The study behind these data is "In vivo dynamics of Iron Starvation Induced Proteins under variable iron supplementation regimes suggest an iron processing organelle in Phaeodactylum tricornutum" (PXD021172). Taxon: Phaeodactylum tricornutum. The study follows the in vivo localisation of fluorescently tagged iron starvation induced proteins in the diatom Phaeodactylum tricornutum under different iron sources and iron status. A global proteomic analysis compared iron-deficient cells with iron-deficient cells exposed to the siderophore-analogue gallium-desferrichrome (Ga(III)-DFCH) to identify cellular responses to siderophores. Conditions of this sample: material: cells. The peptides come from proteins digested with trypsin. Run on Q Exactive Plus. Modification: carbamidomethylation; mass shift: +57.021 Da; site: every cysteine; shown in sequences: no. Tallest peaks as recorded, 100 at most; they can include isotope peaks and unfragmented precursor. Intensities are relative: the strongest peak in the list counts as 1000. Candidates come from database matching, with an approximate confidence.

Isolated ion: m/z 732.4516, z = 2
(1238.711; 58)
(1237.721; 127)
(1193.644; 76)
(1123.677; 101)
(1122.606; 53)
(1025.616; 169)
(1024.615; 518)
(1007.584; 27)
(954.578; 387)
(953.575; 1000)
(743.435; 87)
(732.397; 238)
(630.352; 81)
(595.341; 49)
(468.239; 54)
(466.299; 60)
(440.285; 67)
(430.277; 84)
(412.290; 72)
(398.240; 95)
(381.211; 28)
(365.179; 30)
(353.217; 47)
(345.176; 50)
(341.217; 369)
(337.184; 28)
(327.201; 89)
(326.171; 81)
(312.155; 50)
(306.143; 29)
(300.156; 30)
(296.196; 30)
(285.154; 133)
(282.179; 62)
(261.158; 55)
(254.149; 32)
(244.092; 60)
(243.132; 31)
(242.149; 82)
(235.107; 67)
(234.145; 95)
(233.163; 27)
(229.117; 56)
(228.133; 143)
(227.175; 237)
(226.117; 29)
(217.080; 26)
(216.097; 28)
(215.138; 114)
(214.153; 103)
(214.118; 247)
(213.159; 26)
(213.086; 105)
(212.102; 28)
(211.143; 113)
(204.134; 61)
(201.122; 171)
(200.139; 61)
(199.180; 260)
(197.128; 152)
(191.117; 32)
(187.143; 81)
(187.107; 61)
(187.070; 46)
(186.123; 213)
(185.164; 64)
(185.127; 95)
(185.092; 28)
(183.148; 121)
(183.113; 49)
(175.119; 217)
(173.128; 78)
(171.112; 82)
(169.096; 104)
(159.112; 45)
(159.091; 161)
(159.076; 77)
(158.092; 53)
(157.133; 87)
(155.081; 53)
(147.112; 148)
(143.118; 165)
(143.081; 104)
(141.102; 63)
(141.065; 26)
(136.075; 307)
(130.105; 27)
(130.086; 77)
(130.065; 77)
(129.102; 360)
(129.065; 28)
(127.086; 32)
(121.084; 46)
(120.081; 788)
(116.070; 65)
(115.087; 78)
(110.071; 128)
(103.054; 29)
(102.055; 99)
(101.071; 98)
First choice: LLNVAPLLAEAIAR
Match probability: 99%
PTMs: none; Monoisotopic mass: 1462.8871 Da; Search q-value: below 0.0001; Species: Phaeodactylum tricornutum; Precursor neutral mass: 1462.889 Da; Residues the ladder does not order: P6-L7, A9-E10, A11-A13
Peak annotations: imm(E) = 102.055; y1-NH3 = 158.092; y1 = 175.119; a2 = 199.180; b2 = 227.175; internal-APL = 282.179; internal-NVA = 285.154; internal-LNV = 327.201; b3 = 341.217; internal-LNVA = 398.240; a4 = 412.290; y4 = 430.277; b4 = 440.285; internal-PLLAEA = 595.341; y6 = 630.352; y7 = 743.435; y9 = 953.575; y9 13C = 954.578; y10-NH3 = 1007.584; y10 = 1024.615; y10 13C = 1025.616; y11 = 1123.677; y12 = 1237.721